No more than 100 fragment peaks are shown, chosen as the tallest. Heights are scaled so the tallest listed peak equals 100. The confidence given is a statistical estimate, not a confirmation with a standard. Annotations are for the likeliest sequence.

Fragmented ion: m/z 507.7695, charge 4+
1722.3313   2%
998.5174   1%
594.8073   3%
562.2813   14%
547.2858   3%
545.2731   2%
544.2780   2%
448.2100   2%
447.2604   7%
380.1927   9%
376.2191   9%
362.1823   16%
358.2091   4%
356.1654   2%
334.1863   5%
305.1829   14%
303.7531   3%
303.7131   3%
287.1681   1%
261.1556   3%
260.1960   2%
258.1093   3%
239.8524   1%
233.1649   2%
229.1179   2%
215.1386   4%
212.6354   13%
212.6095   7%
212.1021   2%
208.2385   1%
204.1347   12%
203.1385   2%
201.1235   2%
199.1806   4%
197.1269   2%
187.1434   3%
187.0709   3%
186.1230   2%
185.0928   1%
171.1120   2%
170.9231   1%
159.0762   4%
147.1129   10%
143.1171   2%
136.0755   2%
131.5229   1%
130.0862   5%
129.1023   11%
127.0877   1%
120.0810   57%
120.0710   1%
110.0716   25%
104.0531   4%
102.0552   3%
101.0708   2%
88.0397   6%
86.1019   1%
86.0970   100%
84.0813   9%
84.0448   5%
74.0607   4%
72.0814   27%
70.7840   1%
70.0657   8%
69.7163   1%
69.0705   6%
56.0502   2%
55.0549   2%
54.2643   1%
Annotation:
y1	147.1129
y1²⁺	74.0607
y2	204.1347
y3	305.1829
y4	376.2191
y5	447.2604
y6	562.2813
b3	380.1927
y1-H2O	129.1023
y1-NH3	130.0862
y2-H2O	186.1230
y3-H2O	287.1681
y4-H2O	358.2091
y6-H2O	544.2780
b3-H2O	362.1823
b9-H2O²⁺	545.2731
b10-H2O²⁺	594.8073
a1	102.0552
a2	215.1386
int. TG	159.0762
int. DA	187.0709
int. PV	197.1269
int. ID-CO	201.1235
int. ID	229.1179
int. DAA	258.1093
imm P	70.0657
imm V	72.0814
imm E-H2O	84.0448
imm K-NH3	84.0813
imm L/I	86.0970
imm D	88.0397
imm H	110.0716
imm F	120.0810
imm Y	136.0755
Assignment: EIHPDYRPVVFIDAATGK
Match probability: 0.90
Mods: none | Calculated mass: 2027.0476 Da | Mass error: +0.6 ppm | Backbone bonds with an ion: 7 of 17 | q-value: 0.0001 | Species: Fructobacillus tropaeoli | Measured neutral mass: 2027.049 Da | Order not fixed by the main ion series: E1-H3, P4-I12

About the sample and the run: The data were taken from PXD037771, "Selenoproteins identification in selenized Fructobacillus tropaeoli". Species: Fructobacillus tropaeoli. Sample conditions: strain: CRL 2034; material: cell-free extract; medium: MRSf; time: 24 h growth; extract: size-exclusion chromatography selenium peak fraction, trypsin digest. Protease for the digest: trypsin. The instrument in this experiment was Q Exactive HF; ions were fragmented by HCD.